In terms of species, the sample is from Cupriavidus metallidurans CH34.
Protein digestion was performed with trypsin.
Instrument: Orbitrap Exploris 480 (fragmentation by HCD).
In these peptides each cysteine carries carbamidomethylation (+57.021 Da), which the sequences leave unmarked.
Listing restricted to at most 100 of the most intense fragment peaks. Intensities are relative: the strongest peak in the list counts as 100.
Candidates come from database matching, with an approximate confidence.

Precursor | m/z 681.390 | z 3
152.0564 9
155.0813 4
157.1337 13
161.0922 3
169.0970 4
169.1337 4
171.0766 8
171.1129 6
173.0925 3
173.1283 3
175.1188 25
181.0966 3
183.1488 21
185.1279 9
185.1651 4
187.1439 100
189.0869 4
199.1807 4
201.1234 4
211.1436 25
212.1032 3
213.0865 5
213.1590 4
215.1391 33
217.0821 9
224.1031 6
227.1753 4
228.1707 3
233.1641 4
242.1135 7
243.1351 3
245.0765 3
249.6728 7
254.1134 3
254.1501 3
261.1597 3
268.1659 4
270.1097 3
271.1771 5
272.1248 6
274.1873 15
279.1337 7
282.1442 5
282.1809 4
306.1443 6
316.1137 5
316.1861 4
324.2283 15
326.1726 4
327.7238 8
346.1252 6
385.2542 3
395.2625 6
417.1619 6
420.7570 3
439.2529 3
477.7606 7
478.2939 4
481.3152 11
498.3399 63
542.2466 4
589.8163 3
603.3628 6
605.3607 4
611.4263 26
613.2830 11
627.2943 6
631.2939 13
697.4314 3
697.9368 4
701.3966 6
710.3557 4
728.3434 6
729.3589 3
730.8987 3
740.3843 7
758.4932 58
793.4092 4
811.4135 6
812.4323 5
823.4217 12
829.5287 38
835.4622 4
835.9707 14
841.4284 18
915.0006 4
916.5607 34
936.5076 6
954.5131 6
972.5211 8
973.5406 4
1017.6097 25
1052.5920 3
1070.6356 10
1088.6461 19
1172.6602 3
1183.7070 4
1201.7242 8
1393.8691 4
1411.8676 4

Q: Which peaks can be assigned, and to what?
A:
175.1188	y1+
498.3399	y4+
249.6728	y4++
611.4263	y5+
758.4932	y6+
829.5287	y7+
916.5607	y8+
1017.6097	y9+
1088.6461	y10+
1201.7242	y11+
1411.8676	y13+
215.1391	b2+
316.1861	b3+
631.2939	b6+
728.3434	b7+
841.4284	b8+
954.5131	b9+
271.1771	y2-NH3+
481.3152	y4-NH3+
1070.6356	y10-H2O+
697.4314	y13-H2O++
542.2466	b5-H2O+
613.2830	b6-H2O+
823.4217	b8-H2O+
936.5076	b9-H2O+
187.1439	a2+
155.0813	internal AT-H2O
157.1337	internal LA-CO
161.0922	internal TS-CO
169.0970	internal AP
171.0766	internal TS-H2O
173.0925	internal AT
183.1488	internal PL-CO
185.1279	internal LA
189.0869	internal TS
199.1807	internal LL-CO
211.1436	internal PL
217.0821	internal TD
227.1753	internal LL
233.1641	internal FL-CO
245.0765	internal DE
261.1597	internal FL
282.1809	internal APL
306.1443	internal SAF
316.1137	internal DEA
324.2283	internal PLL
346.1252	internal TDE
395.2625	internal APLL
417.1619	internal TDEA
697.9368	y13-H2O++ 13C

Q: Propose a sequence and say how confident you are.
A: TLTDEAPLLATSAFLPIIR (confident)

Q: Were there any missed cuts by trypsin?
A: Count: 0.

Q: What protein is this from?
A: Isocitrate dehydrogenase [NADP] (icdA, Q1LGX5), residues 11 to 29.